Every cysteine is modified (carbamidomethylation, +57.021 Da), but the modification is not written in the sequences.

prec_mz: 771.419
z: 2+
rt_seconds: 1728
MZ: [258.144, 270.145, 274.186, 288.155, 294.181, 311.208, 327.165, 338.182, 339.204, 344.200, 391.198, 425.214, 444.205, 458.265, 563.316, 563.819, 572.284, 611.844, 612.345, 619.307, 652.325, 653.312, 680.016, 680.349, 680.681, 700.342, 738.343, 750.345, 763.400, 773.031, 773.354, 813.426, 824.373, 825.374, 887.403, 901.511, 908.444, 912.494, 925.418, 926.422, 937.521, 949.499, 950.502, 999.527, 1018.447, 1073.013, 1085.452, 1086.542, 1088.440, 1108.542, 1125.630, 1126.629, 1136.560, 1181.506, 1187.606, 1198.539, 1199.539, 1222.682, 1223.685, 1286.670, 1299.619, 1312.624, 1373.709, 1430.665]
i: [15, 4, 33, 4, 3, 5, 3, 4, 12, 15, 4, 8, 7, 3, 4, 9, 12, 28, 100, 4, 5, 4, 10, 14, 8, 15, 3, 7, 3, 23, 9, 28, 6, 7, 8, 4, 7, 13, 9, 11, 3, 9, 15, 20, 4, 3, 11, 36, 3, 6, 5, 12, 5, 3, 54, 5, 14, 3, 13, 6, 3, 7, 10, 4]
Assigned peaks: y2 (274.186); y10 2+ (563.316); y11 2+ (611.844); y10 (1125.630); y11 (1222.682)
Best candidate: YGVPPQADLVLDVR
Assignment confidence: 60%
Observed mass: 1540.823 Da
Likely co-fragmented peptide: VMLLCTGDMGFAAR, 2+, precursor 771.37. Ions: b3 (344.200); y6 (652.325); y8 (824.373); y9 (925.418); y10 (1085.452); y11 (1198.539)

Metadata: The sample was prepared from Myxococcus xanthus. The enzyme used for digestion was trypsin. Fragmentation was carried out by HCD, with Orbitrap Exploris 480 as the instrument.